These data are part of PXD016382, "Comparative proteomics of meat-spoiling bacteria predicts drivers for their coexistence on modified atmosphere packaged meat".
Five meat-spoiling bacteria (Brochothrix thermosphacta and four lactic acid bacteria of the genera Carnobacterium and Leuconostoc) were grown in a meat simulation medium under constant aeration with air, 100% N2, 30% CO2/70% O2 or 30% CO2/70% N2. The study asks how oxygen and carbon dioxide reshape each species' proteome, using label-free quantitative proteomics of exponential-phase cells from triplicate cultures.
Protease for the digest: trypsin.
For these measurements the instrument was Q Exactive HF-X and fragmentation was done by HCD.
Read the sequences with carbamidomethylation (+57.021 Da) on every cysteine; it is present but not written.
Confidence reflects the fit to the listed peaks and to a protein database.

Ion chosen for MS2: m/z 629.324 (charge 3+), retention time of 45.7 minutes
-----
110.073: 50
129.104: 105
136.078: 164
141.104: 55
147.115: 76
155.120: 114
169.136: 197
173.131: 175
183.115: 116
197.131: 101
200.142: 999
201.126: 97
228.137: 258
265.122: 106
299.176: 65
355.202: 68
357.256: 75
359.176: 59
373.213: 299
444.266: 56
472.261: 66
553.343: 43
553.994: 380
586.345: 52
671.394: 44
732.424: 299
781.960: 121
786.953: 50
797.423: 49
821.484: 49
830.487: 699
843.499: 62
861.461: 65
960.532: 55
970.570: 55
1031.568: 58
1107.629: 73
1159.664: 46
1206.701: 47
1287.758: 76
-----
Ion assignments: y7 = 671.394, y16++ = 797.423, y11-H2O = 1031.568, a2 = 265.122, imm. H = 110.073, imm. Y = 136.078
Peptide candidates: {"YENEAMVGHAIASAGIPR": "60%"}
Measured neutral mass: 1884.950 Da